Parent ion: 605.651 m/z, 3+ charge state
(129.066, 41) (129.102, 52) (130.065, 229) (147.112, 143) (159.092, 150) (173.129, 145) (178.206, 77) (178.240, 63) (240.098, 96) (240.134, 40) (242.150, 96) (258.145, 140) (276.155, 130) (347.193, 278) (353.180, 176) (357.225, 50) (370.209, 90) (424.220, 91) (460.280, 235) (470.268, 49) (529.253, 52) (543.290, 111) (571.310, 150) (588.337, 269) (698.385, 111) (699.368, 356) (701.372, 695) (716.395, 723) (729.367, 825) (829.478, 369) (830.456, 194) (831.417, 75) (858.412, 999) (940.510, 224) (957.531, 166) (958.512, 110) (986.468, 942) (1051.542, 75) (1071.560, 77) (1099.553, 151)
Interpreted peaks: 147.112 -> y1 | 276.155 -> y2 | 347.193 -> y3 | 460.280 -> y4 | 588.337 -> y5 | 716.395 -> y6 | 829.478 -> y7 | 957.531 -> y8 | 357.225 -> b3 | 543.290 -> b5 | 729.367 -> b6 | 858.412 -> b7 | 986.468 -> b8 | 1099.553 -> b9 | 129.102 -> y1-H2O | 258.145 -> y2-H2O | 571.310 -> y5-NH3 | 698.385 -> y6-H2O | 699.368 -> y6-NH3 | 940.510 -> y8-NH3 | 470.268 -> y8-H2O^2+ | 173.129 -> a2 | 701.372 -> a6 | 1071.560 -> a9 | 242.150 -> QL internal | 370.209 -> QLQ internal | 529.253 -> REGW internal | 159.092 -> imm W
Candidates, best first:
#1 SLREGWEQLQQLAEK	99%
PTMs: none
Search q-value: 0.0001
Source protein: Spectrin beta chain, non-erythrocytic 1 isoform X1 (LOC113507246, A0A7E5WZP3)
Precursor neutral mass: 1813.931 Da

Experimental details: The study's record names Spodoptera frugiperda and Trichoplusia ni. Conditions of this sample: strain: High Five; material: cells; extract: tryptic peptides, high pH reversed-phase prefractionated; method: MaxQuant Andromeda peak list, HCD FTMS. Digestion was done with trypsin. Peaks come from MaxQuant's processed lists, in which most multiply charged fragments are given as 1+.